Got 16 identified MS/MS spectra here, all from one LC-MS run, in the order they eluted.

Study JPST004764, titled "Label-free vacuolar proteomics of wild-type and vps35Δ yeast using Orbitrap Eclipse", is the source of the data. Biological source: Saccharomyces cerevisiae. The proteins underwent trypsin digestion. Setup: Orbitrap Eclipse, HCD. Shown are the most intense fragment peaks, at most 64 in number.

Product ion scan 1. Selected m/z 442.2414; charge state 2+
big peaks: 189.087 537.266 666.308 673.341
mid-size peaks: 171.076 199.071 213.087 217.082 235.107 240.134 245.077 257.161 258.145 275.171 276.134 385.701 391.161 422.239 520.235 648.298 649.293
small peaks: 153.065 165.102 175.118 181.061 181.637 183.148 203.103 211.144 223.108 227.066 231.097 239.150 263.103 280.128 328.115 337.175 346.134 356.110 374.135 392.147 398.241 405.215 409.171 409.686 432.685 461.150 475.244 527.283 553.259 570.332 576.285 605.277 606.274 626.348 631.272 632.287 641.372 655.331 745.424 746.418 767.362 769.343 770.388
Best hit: LPPTYHR, probability 0.90
Modifications: none
Calculated mass: 882.4712 Da
Error: -3.3 ppm
Bond coverage: 5 of 6
Fragment annotation:
y_1: 175.118
y_3: 475.244
y_4: 576.285
y_5: 673.341
y_5^2: 337.175
y_6: 770.388
y_6^2: 385.701
b_2: 211.144
y_5-H2O: 655.331
a_2: 183.148

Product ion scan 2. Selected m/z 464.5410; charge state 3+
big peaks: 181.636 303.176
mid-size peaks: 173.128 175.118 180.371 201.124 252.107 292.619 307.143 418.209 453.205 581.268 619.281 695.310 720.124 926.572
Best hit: M[Oxidation]NGHQLNYDQR, probability 0.99
Modifications: oxidation on M1
Calculated mass: 1390.6048 Da
Error: -2.6 ppm
Bond coverage: 6 of 10
Fragment annotation:
y_1: 175.118
y_2: 303.176
y_3: 418.209
y_4: 581.268
y_5: 695.310
b_5^2: 292.619

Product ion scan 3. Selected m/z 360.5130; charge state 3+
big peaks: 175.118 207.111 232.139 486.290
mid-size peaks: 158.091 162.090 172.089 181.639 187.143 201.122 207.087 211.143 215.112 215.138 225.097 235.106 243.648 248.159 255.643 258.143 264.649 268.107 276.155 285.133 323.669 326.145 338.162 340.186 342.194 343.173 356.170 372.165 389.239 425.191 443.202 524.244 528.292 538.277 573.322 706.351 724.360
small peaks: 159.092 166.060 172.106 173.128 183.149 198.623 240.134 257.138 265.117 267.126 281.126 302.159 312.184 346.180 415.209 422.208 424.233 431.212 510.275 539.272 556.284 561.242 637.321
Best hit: AFHSLYEGR, probability 0.99
Modifications: none
Calculated mass: 1078.5196 Da
Error: -2.2 ppm
Bond coverage: 6 of 8
Fragment annotation:
y_1: 175.118
y_2: 232.139
y_4: 524.244
y_5: 637.321
y_6: 724.360
y_7^2: 431.212
b_3: 356.170
b_4: 443.202
b_5: 556.284
y_1-NH3: 158.091
y_2-NH3: 215.112
y_3-H2O: 343.173
y_3-H2O^2: 172.089
y_6-H2O: 706.351
y_7-H2O^2: 422.208
b_3-H2O: 338.162
b_4-H2O: 425.191
b_5-H2O: 538.277
a_4: 415.209
a_5: 528.292
int SL-CO: 173.128
int SL: 201.122
int HS-H2O: 207.087
int HS: 225.097
int FH-CO: 257.138
int FH: 285.133
int FHS: 372.165

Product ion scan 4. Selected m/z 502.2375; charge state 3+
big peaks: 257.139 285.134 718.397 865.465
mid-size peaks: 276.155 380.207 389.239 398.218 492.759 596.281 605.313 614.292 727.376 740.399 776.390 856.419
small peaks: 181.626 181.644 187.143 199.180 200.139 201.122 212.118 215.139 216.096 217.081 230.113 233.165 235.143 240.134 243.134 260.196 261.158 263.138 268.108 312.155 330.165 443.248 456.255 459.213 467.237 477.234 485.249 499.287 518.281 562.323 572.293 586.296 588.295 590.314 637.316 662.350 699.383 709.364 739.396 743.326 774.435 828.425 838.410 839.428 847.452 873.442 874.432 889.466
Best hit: TNNSQSHVFDDLK, probability 0.90
Modifications: none
Calculated mass: 1503.6954 Da
Error: -3.1 ppm
Bond coverage: 4 of 12
Fragment annotation:
y_2: 260.196
y_5: 637.316
y_7: 873.442
b_2: 216.096
y_7-NH3: 856.419

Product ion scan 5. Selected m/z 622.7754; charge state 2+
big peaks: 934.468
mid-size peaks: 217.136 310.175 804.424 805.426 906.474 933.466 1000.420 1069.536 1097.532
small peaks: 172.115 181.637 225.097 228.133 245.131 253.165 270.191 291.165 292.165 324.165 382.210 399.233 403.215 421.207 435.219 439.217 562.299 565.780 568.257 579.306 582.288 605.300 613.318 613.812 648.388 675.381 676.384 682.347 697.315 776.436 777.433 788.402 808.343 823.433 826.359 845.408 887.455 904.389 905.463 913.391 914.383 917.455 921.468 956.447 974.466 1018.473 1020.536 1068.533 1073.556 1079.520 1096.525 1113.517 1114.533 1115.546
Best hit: MLSSEDFGSSGK, probability 0.90
Modifications: none
Calculated mass: 1243.5391 Da
Error: -2.3 ppm
Bond coverage: 8 of 11
Fragment annotation:
y_3: 291.165
y_5: 435.219
y_6: 582.288
y_7: 697.315
y_8: 826.359
y_9: 913.391
y_10: 1000.420
y_11: 1113.517
b_2: 245.131
y_8-H2O: 808.343
a_2: 217.136

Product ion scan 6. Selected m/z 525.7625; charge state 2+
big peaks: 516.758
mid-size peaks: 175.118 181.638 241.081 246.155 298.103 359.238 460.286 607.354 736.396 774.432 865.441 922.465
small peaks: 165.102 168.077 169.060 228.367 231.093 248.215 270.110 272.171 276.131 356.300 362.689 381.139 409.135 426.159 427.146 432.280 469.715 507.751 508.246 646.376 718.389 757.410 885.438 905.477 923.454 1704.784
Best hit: QGEEFTIAR, probability 0.99
Modifications: none
Calculated mass: 1049.5142 Da
Error: -3.5 ppm
Bond coverage: 8 of 8
Fragment annotation:
y_1: 175.118
y_2: 246.155
y_3: 359.238
y_4: 460.286
y_5: 607.354
y_6: 736.396
y_7: 865.441
y_8: 922.465
y_6-H2O: 718.389
b_2-H2O: 168.077
b_2-NH3: 169.060
b_3-NH3: 298.103
b_4-H2O: 426.159
b_4-NH3: 427.146
p-H2O^2: 516.758

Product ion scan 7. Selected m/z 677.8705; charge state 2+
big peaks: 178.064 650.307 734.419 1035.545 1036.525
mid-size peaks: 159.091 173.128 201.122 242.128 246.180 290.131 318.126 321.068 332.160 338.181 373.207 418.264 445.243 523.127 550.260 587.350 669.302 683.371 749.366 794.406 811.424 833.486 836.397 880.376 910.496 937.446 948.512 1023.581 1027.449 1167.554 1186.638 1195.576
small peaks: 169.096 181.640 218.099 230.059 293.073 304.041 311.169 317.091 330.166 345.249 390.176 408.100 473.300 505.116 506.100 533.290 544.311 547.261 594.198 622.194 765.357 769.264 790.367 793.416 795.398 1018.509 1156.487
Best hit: APYLVQPNVPEK, probability 0.99
Modifications: none
Calculated mass: 1353.7293 Da
Error: -2.1 ppm
Bond coverage: 6 of 11
Fragment annotation:
y_3: 373.207
y_6: 683.371
y_7: 811.424
y_8: 910.496
y_9: 1023.581
y_10: 1186.638
b_2: 169.096
b_3: 332.160
b_4: 445.243
b_5: 544.311
y_7-H2O: 793.416
y_7-NH3: 794.406
Looks chimeric with: WMVTSSEDGTIK [z=2] - b_2 318.126, y_4 418.264, y_5 533.290, y_7 749.366, y_8 836.397, y_9 937.446, y_11 1167.554

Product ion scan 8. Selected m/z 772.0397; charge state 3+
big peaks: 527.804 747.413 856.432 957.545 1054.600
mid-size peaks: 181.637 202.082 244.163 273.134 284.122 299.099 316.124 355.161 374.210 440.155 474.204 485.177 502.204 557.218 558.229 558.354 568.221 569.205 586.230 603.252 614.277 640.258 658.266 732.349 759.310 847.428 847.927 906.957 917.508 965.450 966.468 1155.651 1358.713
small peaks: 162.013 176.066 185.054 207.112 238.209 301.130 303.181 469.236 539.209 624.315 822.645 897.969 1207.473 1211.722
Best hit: SNNWTPGEASDTPPLPPHATPK, probability 0.90
Modifications: none
Calculated mass: 2313.1026 Da
Error: -2.3 ppm
Bond coverage: 9 of 21
Fragment annotation:
y_2: 244.163
y_7: 747.413
y_7^2: 374.210
y_9: 957.545
y_10: 1054.600
y_10^2: 527.804
y_11: 1155.651
y_17^2: 856.432
y_18^2: 906.957
b_2: 202.082
b_3: 316.124
b_4: 502.204
b_5: 603.252
y_17-H2O^2: 847.428
y_17-NH3^2: 847.927
b_2-NH3: 185.054
b_3-NH3: 299.099
b_4-NH3: 485.177
b_5-NH3: 586.230
int NW-CO: 273.134
int PGE: 284.122
int NW: 301.130
int PGEA: 355.161
int PGEASD: 557.218

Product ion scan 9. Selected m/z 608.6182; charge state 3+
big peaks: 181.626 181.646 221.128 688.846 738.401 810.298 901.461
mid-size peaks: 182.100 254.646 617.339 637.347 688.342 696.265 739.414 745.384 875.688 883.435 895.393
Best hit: DGHAEGENIYTDYLVK, probability 0.90
Modifications: none
Calculated mass: 1822.8374 Da
Error: -2.5 ppm
Bond coverage: 4 of 15
Fragment annotation:
y_5: 637.347
y_6: 738.401
y_7: 901.461
b_8: 810.298

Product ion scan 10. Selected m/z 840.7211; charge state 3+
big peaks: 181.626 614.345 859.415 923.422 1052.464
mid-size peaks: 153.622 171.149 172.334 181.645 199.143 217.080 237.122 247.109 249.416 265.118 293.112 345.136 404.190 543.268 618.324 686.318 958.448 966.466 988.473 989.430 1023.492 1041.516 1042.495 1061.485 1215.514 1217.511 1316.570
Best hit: VVSEQPNSSLYTYEGTM[Oxidation]TLNDR, probability 0.90
Modifications: oxidation on M17
Calculated mass: 2519.1486 Da
Error: -2.8 ppm
Bond coverage: 9 of 21
Fragment annotation:
y_3: 404.190
y_5: 618.324
y_8: 923.422
y_9: 1052.464
y_10: 1215.514
y_11: 1316.570
y_17^2: 989.430
b_2: 199.143
b_5: 543.268
b_10: 1041.516
b_10-H2O: 1023.492
a_2: 171.149
int SE: 217.080
int YT-CO: 237.122
int YT-H2O: 247.109
int YT: 265.118
int YE: 293.112
int SEQ: 345.136

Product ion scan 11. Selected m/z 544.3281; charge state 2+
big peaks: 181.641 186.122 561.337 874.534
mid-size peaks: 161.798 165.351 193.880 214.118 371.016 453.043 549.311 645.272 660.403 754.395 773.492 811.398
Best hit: NVTIVPGLFK, probability 0.90
Modifications: none
Calculated mass: 1086.6437 Da
Error: -1.9 ppm
Bond coverage: 4 of 9
Fragment annotation:
y_5: 561.337
y_6: 660.403
y_7: 773.492
y_8: 874.534
b_2: 214.118
a_2: 186.122

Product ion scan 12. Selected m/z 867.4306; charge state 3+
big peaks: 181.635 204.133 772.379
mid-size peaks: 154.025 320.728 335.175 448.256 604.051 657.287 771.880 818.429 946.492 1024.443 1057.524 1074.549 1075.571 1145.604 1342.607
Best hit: DGNEQIKPTTEELAQQEQLLMGK, probability 0.90
Modifications: none
Calculated mass: 2599.2799 Da
Error: -3.8 ppm
Bond coverage: 9 of 22
Fragment annotation:
y_2: 204.133
y_3: 335.175
y_4: 448.256
y_7: 818.429
y_8: 946.492
y_9: 1074.549
y_10: 1145.604
b_6: 657.287
b_12: 1342.607
y_9-NH3: 1057.524

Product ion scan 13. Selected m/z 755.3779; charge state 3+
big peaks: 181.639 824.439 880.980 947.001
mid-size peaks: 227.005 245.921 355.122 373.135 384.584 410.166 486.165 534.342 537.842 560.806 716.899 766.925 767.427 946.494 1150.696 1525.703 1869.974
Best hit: EDQMIDTSILPTRDDLFVR, probability 0.90
Modifications: none
Calculated mass: 2263.1154 Da
Error: -1.6 ppm
Bond coverage: 5 of 18
Fragment annotation:
y_4: 534.342
y_13^2: 766.925
y_14^2: 824.439
y_15^2: 880.980
y_16^2: 946.494
b_3: 373.135
b_3-H2O: 355.122
b_4-H2O: 486.165
y_13^2 M+1: 767.427
y_16^2 M+1: 947.001

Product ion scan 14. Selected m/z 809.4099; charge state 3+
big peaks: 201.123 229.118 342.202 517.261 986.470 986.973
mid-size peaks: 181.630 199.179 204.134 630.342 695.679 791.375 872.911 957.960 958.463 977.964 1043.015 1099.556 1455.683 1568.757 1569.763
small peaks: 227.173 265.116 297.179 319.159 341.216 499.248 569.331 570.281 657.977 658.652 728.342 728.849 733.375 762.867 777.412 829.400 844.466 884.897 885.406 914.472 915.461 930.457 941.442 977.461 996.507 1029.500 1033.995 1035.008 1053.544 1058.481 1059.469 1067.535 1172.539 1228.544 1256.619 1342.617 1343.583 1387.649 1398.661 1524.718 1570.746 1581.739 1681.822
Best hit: DIIIGGLYGHMNIDHFIPTDGK, probability 0.99
Modifications: none
Calculated mass: 2425.2100 Da
Error: -0.9 ppm
Bond coverage: 17 of 21
Fragment annotation:
y_2: 204.134
y_3: 319.159
y_5: 517.261
y_6: 630.342
y_7: 777.412
y_8: 914.472
y_9: 1029.500
y_11: 1256.619
y_12: 1387.649
y_13: 1524.718
y_13^2: 762.867
y_14: 1581.739
y_14^2: 791.375
y_15^2: 872.911
y_17^2: 957.960
y_18^2: 986.470
y_19^2: 1043.015
y_19^3: 695.679
y_20^2: 1099.556
y_20^3: 733.375
b_2: 229.118
b_3: 342.202
b_6: 569.331
y_5-H2O: 499.248
y_18-H2O^2: 977.461
y_18-NH3^2: 977.964
y_19-H2O^2: 1033.995
a_2: 201.123
int II-CO: 199.179
int II: 227.173
int IIGG: 341.216
y_17^2 M+1: 958.463
y_18^2 M+1: 986.973

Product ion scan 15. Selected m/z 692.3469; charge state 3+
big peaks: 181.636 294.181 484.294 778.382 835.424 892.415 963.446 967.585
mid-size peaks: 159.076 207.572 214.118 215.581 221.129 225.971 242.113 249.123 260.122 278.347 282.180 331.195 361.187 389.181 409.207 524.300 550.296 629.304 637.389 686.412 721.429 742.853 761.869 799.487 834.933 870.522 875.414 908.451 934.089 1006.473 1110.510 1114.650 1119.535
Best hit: TGTFIALDHLMHDTLDFK, probability 0.99
Modifications: none
Calculated mass: 2074.0194 Da
Error: -0.2 ppm
Bond coverage: 10 of 17
Fragment annotation:
y_2: 294.181
y_3: 409.207
y_7: 875.414
y_8: 1006.473
y_9: 1119.535
y_12^2: 742.853
y_13^2: 778.382
y_14^2: 834.933
y_15^2: 908.451
b_2: 159.076
b_3: 260.122
b_3-H2O: 242.113
b_4-H2O: 389.181

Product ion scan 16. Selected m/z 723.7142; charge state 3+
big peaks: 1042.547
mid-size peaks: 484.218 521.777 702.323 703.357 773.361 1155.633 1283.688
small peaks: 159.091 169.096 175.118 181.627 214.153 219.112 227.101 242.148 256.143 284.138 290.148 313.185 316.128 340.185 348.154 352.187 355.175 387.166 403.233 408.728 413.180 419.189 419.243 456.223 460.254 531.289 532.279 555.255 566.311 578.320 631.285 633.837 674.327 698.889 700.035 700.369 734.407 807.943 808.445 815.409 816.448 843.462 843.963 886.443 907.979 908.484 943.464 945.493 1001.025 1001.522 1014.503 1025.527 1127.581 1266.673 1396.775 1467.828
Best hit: APWEAFAIQLPELHFMLR, probability 0.99
Modifications: none
Calculated mass: 2168.1241 Da
Error: -1.5 ppm
Bond coverage: 16 of 17
Fragment annotation:
y_1: 175.118
y_3: 419.243
y_4: 566.311
y_5^2: 352.187
y_6: 816.448
y_6^2: 408.728
y_7: 945.493
y_8: 1042.547
y_8^2: 521.777
y_9: 1155.633
y_9^2: 578.320
y_10: 1283.688
y_11: 1396.775
y_11^2: 698.889
y_12^2: 734.407
y_13^2: 807.943
y_14^2: 843.462
y_15^2: 907.979
y_16^2: 1001.025
y_17^3: 700.035
b_2: 169.096
b_3: 355.175
b_4: 484.218
b_5: 555.255
b_6: 702.323
b_7: 773.361
b_8: 886.443
b_9: 1014.503
b_10: 1127.581
y_8-NH3: 1025.527
y_10-NH3: 1266.673
y_10-NH3^2: 633.837
a_4: 456.223
a_6: 674.327
int IQ-CO: 214.153
int AF: 219.112
int PE: 227.101
int IQ: 242.148
int PW-CO: 256.143
int PW: 284.138
int AFA: 290.148
int AIQ: 313.185
int WE: 316.128
int LPE: 340.185
int EAF: 348.154
int WEA: 387.166
int AFAI: 403.233
int PWE: 413.180
int EAFA: 419.189
int FAIQ: 460.254
int PWEAF: 631.285
immonium W: 159.091
y_17^3 M+1: 700.369
y_13^2 M+1: 808.445
y_14^2 M+1: 843.963
y_15^2 M+1: 908.484
y_16^2 M+1: 1001.522